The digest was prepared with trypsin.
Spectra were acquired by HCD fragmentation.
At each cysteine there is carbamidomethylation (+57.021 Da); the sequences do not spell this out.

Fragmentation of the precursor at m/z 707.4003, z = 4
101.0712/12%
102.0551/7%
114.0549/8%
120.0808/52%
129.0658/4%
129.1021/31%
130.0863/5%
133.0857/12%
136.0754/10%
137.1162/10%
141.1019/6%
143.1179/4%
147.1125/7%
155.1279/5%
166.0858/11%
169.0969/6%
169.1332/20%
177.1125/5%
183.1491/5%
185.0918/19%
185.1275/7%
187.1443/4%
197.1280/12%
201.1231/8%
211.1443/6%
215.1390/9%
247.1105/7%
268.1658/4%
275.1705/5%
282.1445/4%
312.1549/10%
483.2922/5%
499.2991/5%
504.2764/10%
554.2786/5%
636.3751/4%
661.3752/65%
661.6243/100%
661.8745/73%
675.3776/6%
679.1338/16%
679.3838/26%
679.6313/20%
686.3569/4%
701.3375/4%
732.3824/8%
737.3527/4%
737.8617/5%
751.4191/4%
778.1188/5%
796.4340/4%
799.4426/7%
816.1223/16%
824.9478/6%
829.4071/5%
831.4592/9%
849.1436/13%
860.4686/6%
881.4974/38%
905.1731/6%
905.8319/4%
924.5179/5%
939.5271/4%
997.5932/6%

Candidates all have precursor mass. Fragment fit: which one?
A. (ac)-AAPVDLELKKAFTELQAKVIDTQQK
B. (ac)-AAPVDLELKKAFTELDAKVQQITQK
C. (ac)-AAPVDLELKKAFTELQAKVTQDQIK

(A)
How many b and y ions does each candidate match? 17 for A, 14 for B and 15 for C.

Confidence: almost certain, 99%
Peak labels:
* 147.11 = y1
* 275.17 = y2
* 504.28 = y4
* 732.38 = y6
* 831.46 = y7
* 636.38 = y11^2
* 751.42 = y13^2
* 824.95 = y14^2
* 860.47 = y15^2
* 924.52 = y16^2
* 816.12 = y21^3
* 849.14 = y22^3
* 881.50 = y23^3
* 661.38 = y23^4
* 905.17 = y24^3
* 679.13 = y24^4
* 114.05 = b1
* 185.09 = b2
* 282.14 = b3
* 129.10 = y1-H2O
* 130.09 = y1-NH3
* 268.17 = int APV
* 312.15 = int PVD
* 554.28 = int PVDLE
* 101.07 = Imm-Q
* 102.06 = Imm-E
* 120.08 = Imm-F
* 661.62 = y23^4 M+1
* 661.87 = y23^4 M+2
* 679.38 = y24^4 M+1
* 679.63 = y24^4 M+2